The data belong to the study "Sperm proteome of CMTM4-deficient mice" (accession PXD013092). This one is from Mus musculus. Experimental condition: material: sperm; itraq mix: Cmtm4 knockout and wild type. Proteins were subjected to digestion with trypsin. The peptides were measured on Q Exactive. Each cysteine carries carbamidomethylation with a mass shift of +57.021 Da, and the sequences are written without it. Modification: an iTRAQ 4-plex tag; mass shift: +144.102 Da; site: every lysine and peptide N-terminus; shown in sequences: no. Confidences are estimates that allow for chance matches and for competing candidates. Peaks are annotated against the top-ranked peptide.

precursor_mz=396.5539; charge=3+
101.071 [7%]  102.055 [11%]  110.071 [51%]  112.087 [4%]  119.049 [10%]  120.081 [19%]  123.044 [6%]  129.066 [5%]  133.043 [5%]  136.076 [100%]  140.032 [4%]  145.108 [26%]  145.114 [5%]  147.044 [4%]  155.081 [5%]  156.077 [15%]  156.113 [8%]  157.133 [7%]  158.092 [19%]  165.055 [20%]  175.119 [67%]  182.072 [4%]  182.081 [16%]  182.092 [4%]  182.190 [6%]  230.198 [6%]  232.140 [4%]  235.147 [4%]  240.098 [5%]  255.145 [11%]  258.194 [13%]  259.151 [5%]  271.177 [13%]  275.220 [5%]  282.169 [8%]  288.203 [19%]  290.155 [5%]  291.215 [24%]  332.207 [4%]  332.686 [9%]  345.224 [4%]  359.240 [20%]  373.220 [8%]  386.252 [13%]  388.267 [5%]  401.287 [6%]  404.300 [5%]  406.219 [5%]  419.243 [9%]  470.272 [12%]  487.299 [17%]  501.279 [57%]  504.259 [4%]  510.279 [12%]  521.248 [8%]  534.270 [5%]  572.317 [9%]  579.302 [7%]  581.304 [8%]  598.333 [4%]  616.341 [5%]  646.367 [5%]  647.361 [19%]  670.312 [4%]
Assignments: 175.119 = y1; 288.203 = y2; 359.240 = y3; 487.299 = y4; 616.341 = y5; 258.194 = b1; 386.252 = b2; 501.279 = b3; 572.317 = b4; 158.092 = y1-NH3; 271.177 = y2-NH3; 470.272 = y4-NH3; 598.333 = y5-H2O; 230.198 = a1; 101.071 = Q immonium; 102.055 = E immonium; 112.087 = R-NH3 immonium; 145.108 = intact tag
Likeliest peptide: LQDAEQALR [0.99]
Modifications: only the fixed ones
Calculated monoisotopic mass: 1186.6428 Da
Error: -2.5 ppm
Bond coverage: 8 of 8
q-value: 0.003
Measured neutral mass: 1186.640 Da